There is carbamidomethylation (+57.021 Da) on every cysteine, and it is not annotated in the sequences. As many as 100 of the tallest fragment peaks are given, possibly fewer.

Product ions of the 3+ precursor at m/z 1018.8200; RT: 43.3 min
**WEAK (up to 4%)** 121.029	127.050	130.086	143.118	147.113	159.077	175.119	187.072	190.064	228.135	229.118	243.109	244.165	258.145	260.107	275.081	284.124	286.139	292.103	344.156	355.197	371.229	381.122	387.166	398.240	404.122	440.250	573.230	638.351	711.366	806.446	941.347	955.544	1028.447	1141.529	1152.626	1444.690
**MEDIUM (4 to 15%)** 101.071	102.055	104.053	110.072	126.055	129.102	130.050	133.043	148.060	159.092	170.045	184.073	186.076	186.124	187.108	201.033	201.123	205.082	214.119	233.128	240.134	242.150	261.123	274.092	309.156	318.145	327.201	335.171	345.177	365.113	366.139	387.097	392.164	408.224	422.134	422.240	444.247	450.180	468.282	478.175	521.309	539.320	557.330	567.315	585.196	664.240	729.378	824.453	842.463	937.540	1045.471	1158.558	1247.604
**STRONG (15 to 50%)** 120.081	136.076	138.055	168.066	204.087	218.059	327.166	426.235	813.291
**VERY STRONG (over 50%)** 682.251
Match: ASVSVLGDILGSAMQNTQNLLQMPYGCGE isolated at M+1
Est. probability: 85%
Other contenders: none of these - 15%
Chemical formula: C128H209N35O45S3 | Calculated mass: 3052.4304 Da | Matched intensity: 57% | Bond coverage: 16 of 28 | Source protein: Alpha-2-macroglobulin (A2M, P01023) | Protein positions: 946-974 | Protein's organism: Homo sapiens | Precursor neutral mass: 3053.438 Da (M+1 peak)
Matched peaks:
- 101.07: Imm-Q
- 102.06: Imm-E
- 104.05: Imm-M
- 130.05: y1-H2O
- 133.04: Imm-C(cam)
- 136.08: Imm-Y
- 148.06: y1
- 159.08: b2
- 187.07: y2-H2O
- 187.11: SV internal
- 190.06: GC-CO internal
- 201.12: DI-CO internal
- 205.08: y2
- 218.06: GC internal
- 228.14: NL internal
- 229.12: DI internal
- 233.13: PY-CO internal
- 240.13: b3-H2O
- 242.15: LQ internal
- 243.11: QN internal
- 258.15: b3
- 260.11: MQ internal
- 261.12: PY internal
- 275.08: GCG internal
- 286.14: LGD internal
- 318.15: PYG internal
- 327.17: b4-H2O
- 344.16: QNT internal
- 345.18: b4
- 365.11: y3
- 371.23: ILGS internal
- 381.12: YGC internal
- 392.16: MPY internal
- 404.12: y4-H2O
- 422.13: y4
- 426.24: b5-H2O
- 444.25: b5
- 478.18: PYGC internal
- 539.32: b6-H2O
- 557.33: b6
- 585.20: y5
- 664.24: y6-H2O
- 682.25: y6
- 711.37: b8-H2O
- 729.38: b8
- 813.29: y7
- 824.45: b9-H2O
- 842.46: b9
- 937.54: b10-H2O
- 941.35: y8
- 955.54: b10
- 1152.63: b13-H2O

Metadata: Taxon: Homo sapiens. The sample: material: blood plasma; clinical group: obesity; extract: undepleted plasma digest. The method of fragmentation was HCD.